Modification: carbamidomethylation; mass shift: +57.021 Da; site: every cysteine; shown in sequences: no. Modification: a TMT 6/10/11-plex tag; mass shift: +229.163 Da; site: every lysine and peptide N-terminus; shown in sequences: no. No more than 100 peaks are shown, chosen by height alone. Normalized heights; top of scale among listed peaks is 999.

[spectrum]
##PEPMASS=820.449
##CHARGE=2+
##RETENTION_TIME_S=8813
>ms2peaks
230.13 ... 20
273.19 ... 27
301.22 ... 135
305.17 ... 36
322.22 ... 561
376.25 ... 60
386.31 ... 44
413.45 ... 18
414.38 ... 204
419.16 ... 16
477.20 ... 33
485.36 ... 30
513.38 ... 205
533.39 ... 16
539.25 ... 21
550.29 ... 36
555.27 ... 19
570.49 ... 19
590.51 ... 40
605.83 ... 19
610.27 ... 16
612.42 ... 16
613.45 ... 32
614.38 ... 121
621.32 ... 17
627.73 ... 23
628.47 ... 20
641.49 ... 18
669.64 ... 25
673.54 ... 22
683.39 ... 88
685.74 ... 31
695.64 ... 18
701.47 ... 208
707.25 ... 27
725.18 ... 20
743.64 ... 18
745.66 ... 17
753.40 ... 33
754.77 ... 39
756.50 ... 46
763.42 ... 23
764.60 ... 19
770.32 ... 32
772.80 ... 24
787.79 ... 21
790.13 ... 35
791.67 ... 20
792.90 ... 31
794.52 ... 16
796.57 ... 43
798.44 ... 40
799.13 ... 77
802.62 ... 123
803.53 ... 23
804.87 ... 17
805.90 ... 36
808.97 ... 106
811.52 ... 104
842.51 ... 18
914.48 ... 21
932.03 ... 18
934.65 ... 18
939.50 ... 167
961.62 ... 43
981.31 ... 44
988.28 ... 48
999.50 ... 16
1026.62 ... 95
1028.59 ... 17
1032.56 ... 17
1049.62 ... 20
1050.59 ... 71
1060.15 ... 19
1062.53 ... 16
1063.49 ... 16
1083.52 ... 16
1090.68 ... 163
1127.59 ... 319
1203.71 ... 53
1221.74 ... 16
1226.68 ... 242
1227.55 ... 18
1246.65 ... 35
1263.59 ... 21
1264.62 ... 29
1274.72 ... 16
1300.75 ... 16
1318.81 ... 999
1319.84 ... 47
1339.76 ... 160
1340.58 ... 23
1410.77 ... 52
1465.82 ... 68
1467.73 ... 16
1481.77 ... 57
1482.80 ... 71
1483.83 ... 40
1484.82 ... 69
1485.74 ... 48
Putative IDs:
1) ALVTSPYELDFR	secure
Mods: only the fixed ones
Bond coverage: 11 of 11
Protein's organism: Homo sapiens
Measured neutral mass: 1638.883 Da
Order taken from the database: none
Fragment annotation: 322.22 -> y2; 550.29 -> y4; 939.50 -> y7; 1026.62 -> y8; 1127.59 -> y9; 1226.68 -> y10; 1339.76 -> y11; 301.22 -> b1; 414.38 -> b2; 513.38 -> b3; 614.38 -> b4; 701.47 -> b5; 798.44 -> b6; 961.62 -> b7; 1090.68 -> b8; 1203.71 -> b9; 1318.81 -> b10; 1465.82 -> b11; 305.17 -> y2-NH3; 683.39 -> b5-H2O; 273.19 -> a1; 386.31 -> a2; 485.36 -> a3; 673.54 -> a5; 811.52 -> parent-H2O^2; 1227.55 -> y10 M+1; 1319.84 -> b10 M+1; 1340.58 -> y11 M+1

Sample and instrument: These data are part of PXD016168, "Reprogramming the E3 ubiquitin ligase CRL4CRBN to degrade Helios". The sample analysed here came from Homo sapiens. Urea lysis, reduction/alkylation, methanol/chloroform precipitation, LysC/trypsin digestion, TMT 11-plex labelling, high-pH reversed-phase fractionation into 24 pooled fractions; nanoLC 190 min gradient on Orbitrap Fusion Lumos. Conditions of this sample: run type: fraction series; strain: Jurkat; material: cells; health: T-cell acute lymphoblastic leukemia cell line; time: 4 hours; tmt channels: vehicle (DMSO) x3, ALV1 1 µM, ALV2 1 µM; fraction: 15. Enzymatic digestion was performed using trypsin. These are CID spectra acquired on Orbitrap Fusion Lumos. Fragments were measured at unit resolution, so match them within 0.5 m/z.